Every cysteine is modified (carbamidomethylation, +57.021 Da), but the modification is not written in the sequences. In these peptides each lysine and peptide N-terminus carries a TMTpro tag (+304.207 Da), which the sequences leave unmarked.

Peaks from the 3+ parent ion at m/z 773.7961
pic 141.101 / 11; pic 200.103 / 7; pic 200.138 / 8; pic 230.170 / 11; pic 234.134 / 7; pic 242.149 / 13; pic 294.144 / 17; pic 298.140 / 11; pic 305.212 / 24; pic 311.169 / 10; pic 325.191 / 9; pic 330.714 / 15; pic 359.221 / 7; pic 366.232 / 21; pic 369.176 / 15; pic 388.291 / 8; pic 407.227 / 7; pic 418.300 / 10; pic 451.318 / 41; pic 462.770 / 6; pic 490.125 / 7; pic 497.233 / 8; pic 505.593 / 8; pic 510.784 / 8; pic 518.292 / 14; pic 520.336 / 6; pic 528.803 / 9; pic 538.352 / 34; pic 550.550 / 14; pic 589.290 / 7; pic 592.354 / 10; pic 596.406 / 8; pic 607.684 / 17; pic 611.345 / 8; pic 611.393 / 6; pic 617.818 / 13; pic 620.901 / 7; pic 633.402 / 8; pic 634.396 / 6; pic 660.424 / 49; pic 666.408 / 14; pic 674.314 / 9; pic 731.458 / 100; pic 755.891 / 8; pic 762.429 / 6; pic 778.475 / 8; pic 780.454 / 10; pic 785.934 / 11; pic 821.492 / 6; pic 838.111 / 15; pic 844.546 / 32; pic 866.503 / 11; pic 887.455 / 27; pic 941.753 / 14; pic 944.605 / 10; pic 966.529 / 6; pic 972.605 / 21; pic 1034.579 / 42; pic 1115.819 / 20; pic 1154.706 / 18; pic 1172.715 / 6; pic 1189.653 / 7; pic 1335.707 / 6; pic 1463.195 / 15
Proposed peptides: {"LLEALQLSLPAEAQSK": "confident"}
Modified residues: only the fixed ones; Formula: C92[13C]14H181N21[15N]4O31; Mass error: -1.8 ppm; Bonds covered: 11 of 15; Protein: Rho GTPase-activating protein 6 (ARHGAP6, O43182)
Fragment ions:
pic 141.101 / 11 ?; pic 200.103 / 7 internal-AQ; pic 200.138 / 8 ?; pic 230.170 / 11 ?; pic 234.134 / 7 ?; pic 242.149 / 13 internal-LQ; pic 294.144 / 17 ?; pic 298.140 / 11 internal-PAE; pic 305.212 / 24 whole tag; pic 311.169 / 10 ?; pic 325.191 / 9 y3-NH3++; pic 330.714 / 15 ?; pic 359.221 / 7 ?; pic 366.232 / 21 ?; pic 369.176 / 15 internal-PAEA; pic 388.291 / 8 ?; pic 407.227 / 7 ?; pic 418.300 / 10 b1; pic 451.318 / 41 y1; pic 462.770 / 6 ?; pic 490.125 / 7 ?; pic 497.233 / 8 internal-PAEAQ; pic 505.593 / 8 ?; pic 510.784 / 8 ?; pic 518.292 / 14 ?; pic 520.336 / 6 y2-H2O; pic 528.803 / 9 ?; pic 538.352 / 34 y2; pic 550.550 / 14 ?; pic 589.290 / 7 ?; pic 592.354 / 10 ?; pic 596.406 / 8 ?; pic 607.684 / 17 ?; pic 611.345 / 8 ?; pic 611.393 / 6 ?; pic 617.818 / 13 ?; pic 620.901 / 7 ?; pic 633.402 / 8 ?; pic 634.396 / 6 ?; pic 660.424 / 49 b3; pic 666.408 / 14 y3; pic 674.314 / 9 ?; pic 731.458 / 100 b4; pic 755.891 / 8 ?; pic 762.429 / 6 ?; pic 778.475 / 8 ?; pic 780.454 / 10 ?; pic 785.934 / 11 ?; pic 821.492 / 6 ?; pic 838.111 / 15 ?; pic 844.546 / 32 b5; pic 866.503 / 11 y5; pic 887.455 / 27 ?; pic 941.753 / 14 ?; pic 944.605 / 10 a6; pic 966.529 / 6 ?; pic 972.605 / 21 b6; pic 1034.579 / 42 y7; pic 1115.819 / 20 ?; pic 1154.706 / 18 b8-H2O; pic 1172.715 / 6 b8; pic 1189.653 / 7 ?; pic 1335.707 / 6 ?; pic 1463.195 / 15 ?

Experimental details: Sample from Homo sapiens. Sample details: run type: fraction series; material: spinal cord tissue; extract: high-pH reversed-phase peptide fraction; fraction: 28. The proteins had been digested by trypsin. MS2 spectra: HCD, acquired on Orbitrap Astral.